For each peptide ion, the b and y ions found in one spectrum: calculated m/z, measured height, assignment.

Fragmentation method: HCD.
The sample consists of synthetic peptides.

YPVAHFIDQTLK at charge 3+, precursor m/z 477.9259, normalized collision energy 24
1. 147.113 (4) (y1)
2. 260.197 (2) (y2)
3. 261.123 (4) (b2)
4. 284.648 (2) (b5^2)
5. 358.182 (1) (b6^2)
6. 432.745 (3) (y7^2)
7. 489.303 (3) (y4)
8. 501.274 (7) (y8^2)
9. 536.793 (10) (y9^2)
10. 568.288 (4) (b5)
11. 586.327 (33) (y10^2)
12. 604.330 (8) (y5)
13. 634.854 (100) (y11^2)
14. 715.356 (1) (b6)
15. 717.414 (7) (y6)
16. 864.483 (6) (y7)
17. 1001.541 (1) (y8)
18. 1072.579 (1) (y9)

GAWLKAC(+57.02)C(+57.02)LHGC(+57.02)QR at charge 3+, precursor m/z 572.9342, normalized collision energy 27
1. 129.066 (5) (b2)
2. 175.119 (5) (y1)
3. 303.178 (1) (y2)
4. 315.145 (42) (b3)
5. 329.148 (16) (y5^2)
6. 385.690 (2) (y6^2)
7. 428.229 (7) (b4)
8. 463.208 (4) (y3)
9. 465.705 (3) (y7^2)
10. 520.230 (36) (y4)
11. 545.721 (14) (y8^2)
12. 581.239 (62) (y9^2)
13. 599.286 (9) (b10^2)
14. 627.361 (3) (b6)
15. 627.797 (1) (b11^2)
16. 645.287 (100) (y10^2)
17. 657.289 (25) (y5)
18. 701.829 (57) (y11^2)
19. 707.812 (1) (b12^2)
20. 770.373 (5) (y6)
21. 787.392 (1) (b7)
22. 794.868 (17) (y12^2)
23. 930.403 (2) (y7)
24. 947.423 (4) (b8)
25. 1060.507 (3) (b9)
26. 1090.434 (2) (y8)
27. 1161.471 (3) (y9)

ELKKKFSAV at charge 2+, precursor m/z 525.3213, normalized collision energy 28
1. 118.086 (20) (y1)
2. 189.123 (30) (y2)
3. 243.134 (13) (b2)
4. 276.155 (11) (y3)
5. 387.747 (5) (b6^2)
6. 404.258 (77) (y7^2)
7. 423.224 (11) (y4)
8. 431.263 (12) (b7^2)
9. 460.800 (89) (y8^2)
10. 466.782 (100) (b8^2)
11. 499.324 (7) (b4)
12. 551.319 (38) (y5)
13. 627.419 (6) (b5)
14. 679.414 (82) (y6)
15. 774.487 (8) (b6)
16. 807.509 (76) (y7)
17. 861.519 (12) (b7)

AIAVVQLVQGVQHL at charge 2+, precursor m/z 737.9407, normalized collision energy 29
1. 132.102 (1) (y1)
2. 185.128 (38) (b2)
3. 256.166 (100) (b3)
4. 269.161 (19) (y2)
5. 355.234 (72) (b4)
6. 390.722 (1) (y7^2)
7. 397.219 (12) (y3)
8. 454.302 (20) (b5)
9. 496.288 (7) (y4)
10. 553.309 (42) (y5)
11. 560.827 (5) (y10^2)
12. 582.361 (15) (b6)
13. 645.880 (1) (y12^2)
14. 681.368 (20) (y6)
15. 695.445 (15) (b7)
16. 780.436 (44) (y7)
17. 794.513 (5) (b8)
18. 893.520 (34) (y8)
19. 922.572 (2) (b9)
20. 979.594 (2) (b10)
21. 1021.579 (34) (y9)
22. 1120.647 (46) (y10)
23. 1219.716 (10) (y11)
24. 1290.753 (10) (y12)

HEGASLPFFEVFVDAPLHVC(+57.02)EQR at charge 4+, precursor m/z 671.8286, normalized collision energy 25
1. 175.119 (3) (y1)
2. 346.672 (13) (b7^2)
3. 414.693 (3) (y6^2)
4. 420.206 (4) (b8^2)
5. 490.910 (3) (y12^3)
6. 493.740 (17) (b9^2)
7. 519.761 (8) (y8^2)
8. 523.933 (2) (y13^3)
9. 555.280 (19) (y9^2)
10. 558.261 (21) (b10^2)
11. 592.251 (4) (y4)
12. 595.283 (30) (b6)
13. 607.796 (17) (b11^2)
14. 612.793 (47) (y10^2)
15. 662.327 (57) (y11^2)
16. 681.330 (6) (b12^2)
17. 697.344 (10) (y17^3)
18. 735.862 (100) (y12^2)
19. 785.396 (37) (y13^2)
20. 839.405 (24) (b8)
21. 849.917 (22) (y14^2)
22. 923.451 (11) (y15^2)
23. 997.494 (4) (b18^2)
24. 1038.515 (6) (y8)
25. 1115.516 (17) (b10)
26. 1214.584 (7) (b11)

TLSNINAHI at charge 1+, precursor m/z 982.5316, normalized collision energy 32
1. 215.139 (20) (b2)
2. 269.161 (100) (y2)
3. 340.198 (34) (y3)
4. 416.214 (23) (b4)
5. 454.241 (29) (y4)
6. 529.298 (18) (b5)
7. 567.325 (16) (y5)
8. 681.368 (9) (y6)
9. 714.378 (30) (b7)
10. 768.400 (14) (y7)
11. 851.437 (40) (b8)

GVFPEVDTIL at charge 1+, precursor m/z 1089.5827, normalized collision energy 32
1. 157.097 (11) (b2)
2. 245.186 (11) (y2)
3. 304.166 (54) (b3)
4. 346.234 (3) (y3)
5. 401.218 (24) (b4)
6. 530.261 (53) (b5)
7. 560.329 (6) (y5)
8. 629.329 (67) (b6)
9. 744.356 (12) (b7)
10. 786.424 (100) (y7)
11. 845.404 (35) (b8)
12. 933.493 (32) (y8)
13. 958.488 (17) (b9)

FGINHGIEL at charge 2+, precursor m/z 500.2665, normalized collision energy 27
1. 132.102 (56) (y1)
2. 205.097 (19) (b2)
3. 261.145 (19) (y2)
4. 313.656 (3) (b6^2)
5. 318.181 (3) (b3)
6. 370.198 (5) (b7^2)
7. 374.229 (1) (y3)
8. 398.222 (4) (y7^2)
9. 431.250 (1) (y4)
10. 432.224 (2) (b4)
11. 434.719 (54) (b8^2)
12. 568.309 (8) (y5)
13. 569.283 (11) (b5)
14. 626.305 (31) (b6)
15. 682.352 (20) (y6)
16. 739.389 (100) (b7)
17. 795.436 (19) (y7)
18. 852.457 (53) (y8)
19. 868.431 (96) (b8)

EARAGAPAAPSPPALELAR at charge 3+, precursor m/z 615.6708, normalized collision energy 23
1. 175.119 (1) (y1)
2. 201.087 (1) (b2)
3. 246.156 (1) (y2)
4. 327.172 (4) (b7^2)
5. 362.690 (11) (b8^2)
6. 385.232 (2) (y7^2)
7. 398.209 (27) (b9^2)
8. 433.758 (100) (y8^2)
9. 446.735 (8) (b10^2)
10. 477.274 (2) (y9^2)
11. 488.283 (2) (y4)
12. 490.251 (10) (b11^2)
13. 525.801 (84) (y10^2)
14. 538.778 (1) (b12^2)
15. 556.284 (4) (b6)
16. 561.319 (8) (y11^2)
17. 587.304 (1) (b13^2)
18. 645.364 (1) (y13^2)
19. 672.404 (1) (y6)
20. 679.365 (1) (b15^2)
21. 724.374 (18) (b8)
22. 769.457 (15) (y7)
23. 795.411 (92) (b9)
24. 822.963 (2) (y17^2)
25. 866.509 (31) (y8)
26. 953.541 (10) (y9)
27. 979.496 (20) (b11)
28. 1050.594 (23) (y10)
29. 1192.668 (1) (y12)

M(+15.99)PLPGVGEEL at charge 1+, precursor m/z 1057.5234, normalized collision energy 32
1. 132.102 (1) (y1)
2. 245.095 (20) (b2)
3. 261.145 (2) (y2)
4. 358.180 (28) (b3)
5. 447.209 (2) (y4)
6. 455.232 (1) (b4)
7. 512.254 (2) (b5)
8. 546.277 (3) (y5)
9. 603.298 (2) (y6)
10. 611.322 (4) (b6)
11. 700.351 (100) (y7)
12. 813.435 (6) (y8)
13. 910.488 (2) (y9)

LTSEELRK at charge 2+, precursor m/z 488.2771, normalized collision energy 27
1. 147.113 (23) (y1)
2. 215.139 (44) (b2)
3. 381.211 (47) (y6^2)
4. 416.298 (9) (y3)
5. 431.214 (10) (b4)
6. 431.735 (48) (y7^2)
7. 674.383 (14) (y5)
8. 761.415 (100) (y6)
9. 862.463 (26) (y7)